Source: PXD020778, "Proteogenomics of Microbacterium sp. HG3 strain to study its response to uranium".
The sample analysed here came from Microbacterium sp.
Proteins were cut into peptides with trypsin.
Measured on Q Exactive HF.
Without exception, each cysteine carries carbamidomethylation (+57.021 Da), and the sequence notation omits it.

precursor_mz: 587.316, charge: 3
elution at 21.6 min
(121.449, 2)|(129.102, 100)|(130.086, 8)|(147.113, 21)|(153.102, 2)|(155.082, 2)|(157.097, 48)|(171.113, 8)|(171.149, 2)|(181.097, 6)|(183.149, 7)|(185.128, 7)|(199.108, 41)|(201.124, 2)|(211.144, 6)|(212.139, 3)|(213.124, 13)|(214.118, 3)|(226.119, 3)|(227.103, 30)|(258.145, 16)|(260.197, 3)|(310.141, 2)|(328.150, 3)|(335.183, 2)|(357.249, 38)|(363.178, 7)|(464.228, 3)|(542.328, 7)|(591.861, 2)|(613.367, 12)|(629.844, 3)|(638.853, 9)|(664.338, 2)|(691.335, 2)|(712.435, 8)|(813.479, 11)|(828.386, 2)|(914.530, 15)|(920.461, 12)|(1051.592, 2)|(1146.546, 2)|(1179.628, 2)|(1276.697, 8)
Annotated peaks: 129.102 [a2+], 130.086 [y1-NH3+], 147.113 [y1+], 155.082 [internal-PG], 157.097 [b2+], 171.113 [internal-VA], 181.097 [internal-TP-H2O], 183.149 [internal-PL-CO], 199.108 [internal-TP], 201.124 [internal-VT], 211.144 [internal-PL], 226.119 [internal-QP], 227.103 [internal-PE], 258.145 [b3+], 260.197 [y2+], 310.141 [internal-TPE-H2O], 328.150 [internal-TPE], 357.249 [y3+], 363.178 [internal-PGAH], 464.228 [internal-PGAHT], 542.328 [y5+], 613.367 [y6+], 629.844 [y13-H2O++], 638.853 [y13++], 691.335 [b8-H2O+], 712.435 [y7+], 813.479 [y8+], 914.530 [y9+], 1051.592 [y10+], 1276.697 [y13+]
Putative peptide: GVTPEPGAHTTVAGQPLK - 99%
Modified residues: none; Elemental formula: C77H126N22O25; Monoisotopic mass: 1758.9264 Da; Share of listed intensity explained: 89%; Cleavages seen: 12 of 17; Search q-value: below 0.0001; Source protein: Methionyl-tRNA formyltransferase (fmt, A0AAD3X869); Residues: 223-240